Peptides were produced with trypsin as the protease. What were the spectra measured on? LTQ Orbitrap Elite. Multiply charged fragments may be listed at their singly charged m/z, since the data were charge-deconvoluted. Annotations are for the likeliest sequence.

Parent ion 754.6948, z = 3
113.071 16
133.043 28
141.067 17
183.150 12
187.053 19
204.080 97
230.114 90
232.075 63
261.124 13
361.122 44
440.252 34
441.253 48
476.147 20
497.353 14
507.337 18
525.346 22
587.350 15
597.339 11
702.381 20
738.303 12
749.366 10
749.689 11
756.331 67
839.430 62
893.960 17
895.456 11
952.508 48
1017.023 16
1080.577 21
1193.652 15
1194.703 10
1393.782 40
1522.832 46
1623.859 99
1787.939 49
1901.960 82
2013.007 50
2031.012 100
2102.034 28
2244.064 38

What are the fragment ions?
y5 (587.35); y6 (702.38); y7 (839.43); y8 (952.51); y9 (1080.58); y10 (1193.65); y10++ (597.34); y12 (1393.78); y13 (1522.83); y14 (1623.86); y15++ (893.96); y16 (1901.96); y17 (2031.01); y18 (2102.03); b2 (232.08); b3 (361.12); b4 (476.15); y17-H2O (2013.01); a1 (133.04); a2 (204.08)

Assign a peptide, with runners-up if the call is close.
C[Carbamidomethyl]AEDYTESLLQLHDAEIVR (0.99)